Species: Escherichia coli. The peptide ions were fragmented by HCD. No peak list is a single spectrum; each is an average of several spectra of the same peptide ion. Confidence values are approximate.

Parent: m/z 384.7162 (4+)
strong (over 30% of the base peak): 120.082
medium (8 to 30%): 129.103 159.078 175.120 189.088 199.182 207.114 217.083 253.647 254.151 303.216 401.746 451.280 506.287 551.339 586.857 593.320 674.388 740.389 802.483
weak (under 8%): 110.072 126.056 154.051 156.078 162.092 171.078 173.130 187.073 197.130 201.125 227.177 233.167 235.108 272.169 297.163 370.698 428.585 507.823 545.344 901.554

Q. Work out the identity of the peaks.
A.
- 120.08: imm(F)
- 586.86: y10++
- 189.09: SE-CO internal
- 159.08: AS internal
- 217.08: SE internal
- 674.39: y5
- 802.48: y6
- 551.34: y9++
- 303.22: y2
- 451.28: y7++
- 175.12: y1
- 401.75: y6++
- 207.11: a2
- 545.34: y4
- 507.82: y8++
- 173.13: SL-CO internal
- 901.55: y7
- 201.13: SL internal
- 235.11: b2

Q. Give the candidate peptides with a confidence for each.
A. FSEASLVKELEKR (99%)